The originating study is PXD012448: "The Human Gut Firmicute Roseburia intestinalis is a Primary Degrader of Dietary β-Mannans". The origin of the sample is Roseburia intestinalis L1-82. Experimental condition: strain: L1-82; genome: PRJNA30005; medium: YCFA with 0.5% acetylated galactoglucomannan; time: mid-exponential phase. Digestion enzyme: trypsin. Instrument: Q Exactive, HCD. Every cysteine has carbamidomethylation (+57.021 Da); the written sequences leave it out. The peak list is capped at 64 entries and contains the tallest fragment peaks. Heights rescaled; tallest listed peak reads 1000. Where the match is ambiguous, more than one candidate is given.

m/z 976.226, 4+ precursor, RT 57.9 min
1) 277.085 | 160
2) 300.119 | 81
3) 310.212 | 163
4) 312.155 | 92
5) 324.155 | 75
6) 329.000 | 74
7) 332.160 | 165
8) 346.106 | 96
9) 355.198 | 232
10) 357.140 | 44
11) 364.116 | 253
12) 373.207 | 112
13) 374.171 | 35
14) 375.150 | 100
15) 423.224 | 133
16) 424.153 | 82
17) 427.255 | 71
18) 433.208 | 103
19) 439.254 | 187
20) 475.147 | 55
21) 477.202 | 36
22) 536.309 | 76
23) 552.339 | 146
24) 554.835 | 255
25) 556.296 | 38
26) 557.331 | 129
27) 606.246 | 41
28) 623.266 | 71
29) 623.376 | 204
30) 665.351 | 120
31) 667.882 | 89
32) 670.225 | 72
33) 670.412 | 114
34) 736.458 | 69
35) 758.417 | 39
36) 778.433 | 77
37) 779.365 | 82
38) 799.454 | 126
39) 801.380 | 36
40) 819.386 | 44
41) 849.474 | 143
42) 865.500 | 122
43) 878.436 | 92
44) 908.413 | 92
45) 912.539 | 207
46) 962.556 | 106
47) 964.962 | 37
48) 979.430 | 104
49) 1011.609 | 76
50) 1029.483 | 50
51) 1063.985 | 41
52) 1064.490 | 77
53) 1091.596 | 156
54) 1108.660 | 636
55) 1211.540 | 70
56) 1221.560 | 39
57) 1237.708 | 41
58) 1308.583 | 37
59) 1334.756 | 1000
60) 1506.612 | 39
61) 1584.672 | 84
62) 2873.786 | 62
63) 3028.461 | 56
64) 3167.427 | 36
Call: FTTTGDTICDEQHPVILESM[+15.9949]EFPEPVIELAIEPK (prob. 0.90)
Mods: oxidation on M20
Formula: C173H269N39O59S2
Calculated mass: 3900.8689 Da
Order not fixed by the main ion series: F1-D6, T7-H13, P14-I16, S19-F22, A30-I31, E32-K34
Fragment ions:
1) 277.085 | 160 [internal M[+15.9949]E]
2) 300.119 | 81 [?]
3) 310.212 | 163 [internal PVI]
4) 312.155 | 92 [?]
5) 324.155 | 75 [internal PEP]
6) 329.000 | 74 [?]
7) 332.160 | 165 [b3-H2O]
8) 346.106 | 96 [internal ESM[+15.9949]-H2O]
9) 355.198 | 232 [y3-H2O]
10) 357.140 | 44 [?]
11) 364.116 | 253 [internal ESM[+15.9949]]
12) 373.207 | 112 [y3]
13) 374.171 | 35 [internal EFP]
14) 375.150 | 100 [internal TTGD]
15) 423.224 | 133 [internal PEPV]
16) 424.153 | 82 [internal M[+15.9949]EF]
17) 427.255 | 71 [internal IELA]
18) 433.208 | 103 [b4-H2O]
19) 439.254 | 187 [internal EPVI]
20) 475.147 | 55 [?]
21) 477.202 | 36 [internal LESM[+15.9949]]
22) 536.309 | 76 [internal PEPVI]
23) 552.339 | 146 [internal PVILE]
24) 554.835 | 255 [y10++]
25) 556.296 | 38 [?]
26) 557.331 | 129 [y5]
27) 606.246 | 41 [?]
28) 623.266 | 71 [b6]
29) 623.376 | 204 [internal PVIELA]
30) 665.351 | 120 [internal PEPVIE]
31) 667.882 | 89 [y12++]
32) 670.225 | 72 [?]
33) 670.412 | 114 [y6]
34) 736.458 | 69 [?]
35) 758.417 | 39 [?]
36) 778.433 | 77 [?]
37) 779.365 | 82 [?]
38) 799.454 | 126 [y7]
39) 801.380 | 36 [?]
40) 819.386 | 44 [b8-H2O]
41) 849.474 | 143 [?]
42) 865.500 | 122 [?]
43) 878.436 | 92 [?]
44) 908.413 | 92 [b16++]
45) 912.539 | 207 [y8]
46) 962.556 | 106 [?]
47) 964.962 | 37 [b17++]
48) 979.430 | 104 [?]
49) 1011.609 | 76 [y9]
50) 1029.483 | 50 [b18++]
51) 1063.985 | 41 [b19-H2O++]
52) 1064.490 | 77 [b19-NH3++]
53) 1091.596 | 156 [?]
54) 1108.660 | 636 [y10]
55) 1211.540 | 70 [?]
56) 1221.560 | 39 [?]
57) 1237.708 | 41 [y11]
58) 1308.583 | 37 [?]
59) 1334.756 | 1000 [y12]
60) 1506.612 | 39 [b13]
61) 1584.672 | 84 [?]
62) 2873.786 | 62 [?]
63) 3028.461 | 56 [?]
64) 3167.427 | 36 [?]